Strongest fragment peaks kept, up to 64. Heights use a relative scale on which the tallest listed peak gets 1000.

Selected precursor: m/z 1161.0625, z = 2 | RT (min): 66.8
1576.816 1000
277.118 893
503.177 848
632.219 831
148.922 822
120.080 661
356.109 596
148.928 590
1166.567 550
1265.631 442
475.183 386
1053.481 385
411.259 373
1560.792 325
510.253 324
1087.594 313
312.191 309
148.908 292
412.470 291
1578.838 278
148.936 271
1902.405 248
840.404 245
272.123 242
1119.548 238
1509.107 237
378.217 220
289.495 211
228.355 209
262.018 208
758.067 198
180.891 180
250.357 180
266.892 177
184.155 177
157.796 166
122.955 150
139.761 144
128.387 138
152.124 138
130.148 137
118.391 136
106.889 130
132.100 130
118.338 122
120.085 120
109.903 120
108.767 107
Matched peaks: {"510.253": "y_4", "1053.481": "y_9", "1166.567": "y_10", "1265.631": "y_11", "1576.816": "y_14", "356.109": "b_3", "503.177": "b_4", "632.219": "b_5", "475.183": "a_4", "312.191": "internal-LPT", "411.259": "internal-PTLV", "120.080": "F immonium"}
Likeliest peptide: (-18.01)-EDEFELPTLVLSENNVTFDK
Confidence: tentative, 40%

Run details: Taxon: Prevotella intermedia ATCC 25611 = DSM 20706. Digestion was done with trypsin. The instrument used was Orbitrap Fusion Lumos.